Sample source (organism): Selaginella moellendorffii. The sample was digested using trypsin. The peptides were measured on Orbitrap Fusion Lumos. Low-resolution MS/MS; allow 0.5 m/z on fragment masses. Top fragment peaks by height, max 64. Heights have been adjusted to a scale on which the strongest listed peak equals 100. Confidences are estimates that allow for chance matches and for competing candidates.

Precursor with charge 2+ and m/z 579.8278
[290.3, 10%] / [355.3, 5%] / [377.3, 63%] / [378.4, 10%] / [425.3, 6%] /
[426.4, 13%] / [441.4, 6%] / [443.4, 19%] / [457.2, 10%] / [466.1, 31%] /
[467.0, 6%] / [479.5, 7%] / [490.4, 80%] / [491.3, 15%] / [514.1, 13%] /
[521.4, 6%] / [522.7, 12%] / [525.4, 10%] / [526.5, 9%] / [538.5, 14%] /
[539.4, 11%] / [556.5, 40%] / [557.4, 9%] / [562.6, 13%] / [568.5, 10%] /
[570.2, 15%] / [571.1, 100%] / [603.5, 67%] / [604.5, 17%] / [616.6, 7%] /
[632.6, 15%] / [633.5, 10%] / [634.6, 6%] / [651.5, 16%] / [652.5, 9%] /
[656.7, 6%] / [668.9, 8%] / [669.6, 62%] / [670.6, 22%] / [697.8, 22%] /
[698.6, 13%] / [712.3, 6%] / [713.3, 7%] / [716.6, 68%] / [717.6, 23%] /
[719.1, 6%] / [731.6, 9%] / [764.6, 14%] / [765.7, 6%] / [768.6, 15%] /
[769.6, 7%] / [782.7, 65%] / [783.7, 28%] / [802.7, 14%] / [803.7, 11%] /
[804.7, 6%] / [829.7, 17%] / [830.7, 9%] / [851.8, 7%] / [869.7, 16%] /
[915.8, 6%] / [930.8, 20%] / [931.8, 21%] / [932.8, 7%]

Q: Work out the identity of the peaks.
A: prec-H2O++ (571.1), y4 (490.4), y6 (716.6), y5 (603.5), b8 (782.7), y3 (377.3), b7 (669.6), b6 (556.5), b8 iso1 (783.7), y6 iso1 (717.6), b7 iso1 (670.6), b5 (443.4), y7 (829.7), y5 iso1 (604.5), b9 (869.7), b7-H2O (651.5), y4 iso1 (491.3), b8-H2O (764.6), b6-H2O (538.5), b5-NH3 (426.4), y2 (290.3), y3 iso1 (378.4), b6 iso1 (557.4), y7 iso1 (830.7), y8++ (479.5), b5-H2O (425.3)

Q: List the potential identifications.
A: GGSQLLILSDR (99%)

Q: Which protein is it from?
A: glutamate synthase (ferredoxin) (SELMODRAFT_155359, D8SHF8), residues 582 to 592 (shared; other genes: 1).

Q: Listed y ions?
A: y2, y3, y4, y5, y6, y7 and y8.

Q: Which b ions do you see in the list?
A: b5, b6, b7, b8 and b9.

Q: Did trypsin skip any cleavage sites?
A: Missed sites: 0.